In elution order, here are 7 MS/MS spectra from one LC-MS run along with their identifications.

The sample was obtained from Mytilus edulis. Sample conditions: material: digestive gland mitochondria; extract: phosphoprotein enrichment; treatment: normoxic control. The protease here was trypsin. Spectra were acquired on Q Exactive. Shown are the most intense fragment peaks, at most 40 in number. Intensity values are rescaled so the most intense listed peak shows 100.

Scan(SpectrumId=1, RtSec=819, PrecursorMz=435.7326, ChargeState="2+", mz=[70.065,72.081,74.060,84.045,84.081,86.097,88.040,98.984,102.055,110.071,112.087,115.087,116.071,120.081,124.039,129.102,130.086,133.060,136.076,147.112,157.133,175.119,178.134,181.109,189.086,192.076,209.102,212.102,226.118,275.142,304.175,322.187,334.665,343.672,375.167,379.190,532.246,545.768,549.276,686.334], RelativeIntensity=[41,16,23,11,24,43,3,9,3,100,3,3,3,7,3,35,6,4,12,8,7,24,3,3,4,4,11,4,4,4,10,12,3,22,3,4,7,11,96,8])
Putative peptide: LAHPNYR (high)
Mass error: -0.2 ppm; Neutral mass: 869.451 Da; Order not fixed by the main ion series: P4-Y6
Assigned peaks: 70.065 Imm-P, 86.097 Imm-L/I, 110.071 Imm-H, 112.087 Imm-R-NH3, 136.076 Imm-Y, 157.133 a2, 175.119 y1, 181.109 int(AH-CO), 209.102 int(AH), 212.102 int(PN), 275.142 y4^2, 304.175 b3-H2O, 322.187 b3, 343.672 y5^2, 375.167 int(PNY), 379.190 y6^2, 532.246 y4-NH3, 549.276 y4, 686.334 y5

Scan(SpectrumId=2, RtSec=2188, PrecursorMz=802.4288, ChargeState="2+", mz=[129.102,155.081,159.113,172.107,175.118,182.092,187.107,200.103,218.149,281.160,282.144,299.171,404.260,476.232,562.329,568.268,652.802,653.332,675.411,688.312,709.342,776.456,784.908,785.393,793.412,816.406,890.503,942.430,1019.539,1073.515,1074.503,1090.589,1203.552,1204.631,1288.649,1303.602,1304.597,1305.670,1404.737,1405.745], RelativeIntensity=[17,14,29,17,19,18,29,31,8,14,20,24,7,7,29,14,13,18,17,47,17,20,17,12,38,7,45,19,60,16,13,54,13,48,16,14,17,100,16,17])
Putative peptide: QAVTNAENTLSATKR (high)
Mass error: +6.5 ppm; Neutral mass: 1602.843 Da; Order not fixed by the main ion series: Q1-A2, S11-A12, T13-K14
Assigned peaks: 172.107 a2, 175.118 y1, 182.092 b2-H2O, 200.103 b2, 281.160 b3-H2O, 282.144 b3-NH3, 299.171 b3, 404.260 y3, 562.329 y5, 568.268 b6-NH3, 653.332 y12^2, 675.411 y6, 776.456 y7, 793.412 precursor-H2O^2, 890.503 y8, 1019.539 y9, 1090.589 y10, 1204.631 y11, 1288.649 y12-NH3, 1305.670 y12, 1404.737 y13, 1405.745 y13+i

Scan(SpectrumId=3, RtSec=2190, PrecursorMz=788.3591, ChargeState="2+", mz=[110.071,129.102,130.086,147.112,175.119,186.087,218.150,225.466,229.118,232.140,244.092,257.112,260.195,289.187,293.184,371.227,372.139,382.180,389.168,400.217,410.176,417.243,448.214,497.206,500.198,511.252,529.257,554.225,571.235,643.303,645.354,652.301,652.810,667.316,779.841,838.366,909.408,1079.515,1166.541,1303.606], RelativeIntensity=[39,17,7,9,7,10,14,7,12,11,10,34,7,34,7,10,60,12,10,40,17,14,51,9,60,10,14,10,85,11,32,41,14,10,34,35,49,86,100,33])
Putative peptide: SGQHSGLAFQDSEGR (very high)
Mass error: -2.3 ppm; Neutral mass: 1574.704 Da; Order not fixed by the main ion series: S1-Q3, F9-D11, S12-E13
Assigned peaks: 110.071 Imm-H, 175.119 y1, 186.087 int(GQ), 232.140 y2, 244.092 int(QD), 382.180 a4, 410.176 b4, 448.214 y4, 497.206 b5, 554.225 b6, 643.303 y12-H2O^2, 652.301 y12^2, 667.316 b7, 779.841 precursor-NH3^2, 838.366 y7, 909.408 y8, 1079.515 y10, 1166.541 y11, 1303.606 y12

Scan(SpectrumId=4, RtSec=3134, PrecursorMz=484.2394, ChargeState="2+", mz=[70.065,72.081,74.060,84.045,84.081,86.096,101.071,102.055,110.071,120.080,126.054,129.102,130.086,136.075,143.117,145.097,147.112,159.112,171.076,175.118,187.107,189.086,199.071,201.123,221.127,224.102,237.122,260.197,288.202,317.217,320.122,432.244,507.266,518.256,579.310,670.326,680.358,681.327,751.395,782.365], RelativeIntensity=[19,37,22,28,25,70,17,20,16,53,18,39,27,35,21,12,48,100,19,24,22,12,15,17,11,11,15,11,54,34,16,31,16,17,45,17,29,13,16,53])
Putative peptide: ESATFDGIK (very high)
Mass error: -1.6 ppm; Neutral mass: 966.464 Da; Order not fixed by the main ion series: E1-S2
Assigned peaks: 74.060 Imm-T, 84.045 Imm-E-H2O, 84.081 Imm-K-NH3, 86.096 Imm-L/I, 102.055 a1, 120.080 Imm-F, 129.102 y1-H2O, 130.086 y1-NH3, 147.112 y1, 189.086 a2, 199.071 b2-H2O, 260.197 y2, 317.217 y3, 320.122 int(FDG), 432.244 y4, 579.310 y5, 680.358 y6, 751.395 y7

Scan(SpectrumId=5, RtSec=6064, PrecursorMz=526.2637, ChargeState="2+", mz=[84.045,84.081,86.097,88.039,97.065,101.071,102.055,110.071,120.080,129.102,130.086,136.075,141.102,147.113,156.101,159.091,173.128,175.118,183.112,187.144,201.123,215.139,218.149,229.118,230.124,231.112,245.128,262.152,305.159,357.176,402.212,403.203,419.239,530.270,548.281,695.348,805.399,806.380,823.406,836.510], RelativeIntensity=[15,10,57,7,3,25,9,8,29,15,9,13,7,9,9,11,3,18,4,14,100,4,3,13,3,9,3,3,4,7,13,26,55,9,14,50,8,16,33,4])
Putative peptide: DIQFEPFR (very high)
Mass error: -0.6 ppm; Neutral mass: 1050.513 Da; Order not fixed by the main ion series: D1-I2, P6-F7
Assigned peaks: 84.045 Imm-E-H2O, 86.097 Imm-L/I, 88.039 a1, 101.071 Imm-Q, 102.055 Imm-E, 120.080 Imm-F, 175.118 y1, 201.123 a2, 229.118 b2, 245.128 int(PF), 305.159 y2-NH3, 357.176 b3, 402.212 y3-NH3, 403.203 y6-H2O^2, 419.239 y3, 530.270 y4-H2O, 548.281 y4, 695.348 y5, 805.399 y6-H2O, 806.380 y6-NH3, 823.406 y6

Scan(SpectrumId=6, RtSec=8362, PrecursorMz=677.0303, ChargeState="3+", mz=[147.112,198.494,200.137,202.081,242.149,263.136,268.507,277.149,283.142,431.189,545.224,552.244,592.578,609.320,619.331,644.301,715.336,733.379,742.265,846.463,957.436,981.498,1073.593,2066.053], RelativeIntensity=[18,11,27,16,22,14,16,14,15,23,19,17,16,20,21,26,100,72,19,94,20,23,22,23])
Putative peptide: NPFADVALQNLLNSNLSAK (high)
Mass error: +2.5 ppm; Neutral mass: 2028.069 Da; Order not fixed by the main ion series: N1-V6, L8-Q9, N10-L11, S14-A18
Assigned peaks: 147.112 y1, 200.137 y2-H2O, 202.081 int(NS), 242.149 int(LQ), 431.189 int(PFAD), 619.331 y6, 644.301 b6, 715.336 b7, 733.379 y7, 846.463 y8, 1073.593 y10

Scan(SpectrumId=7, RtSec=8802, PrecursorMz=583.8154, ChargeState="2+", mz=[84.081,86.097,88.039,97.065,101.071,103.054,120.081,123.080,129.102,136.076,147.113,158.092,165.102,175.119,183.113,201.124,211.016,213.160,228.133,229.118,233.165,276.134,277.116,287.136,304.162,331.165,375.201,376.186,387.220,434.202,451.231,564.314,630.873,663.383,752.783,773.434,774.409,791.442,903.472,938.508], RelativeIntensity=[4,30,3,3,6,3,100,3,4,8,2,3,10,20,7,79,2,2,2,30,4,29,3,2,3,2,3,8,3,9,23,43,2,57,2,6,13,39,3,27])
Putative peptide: DLFQVIFER (very high)
Mass error: +2.6 ppm; Neutral mass: 1165.616 Da; Order not fixed by the main ion series: D1-L2
Assigned peaks: 86.097 Imm-L/I, 88.039 a1, 101.071 Imm-Q, 120.081 Imm-F, 158.092 y1-NH3, 175.119 y1, 201.124 a2, 213.160 int(VI), 228.133 int(QV), 229.118 b2, 276.134 int(FQ), 287.136 y2-NH3, 304.162 y2, 375.201 int(FQV), 376.186 b3, 387.220 y6-H2O^2, 434.202 y3-NH3, 451.231 y3, 564.314 y4, 663.383 y5, 773.434 y6-H2O, 774.409 y6-NH3, 791.442 y6, 938.508 y7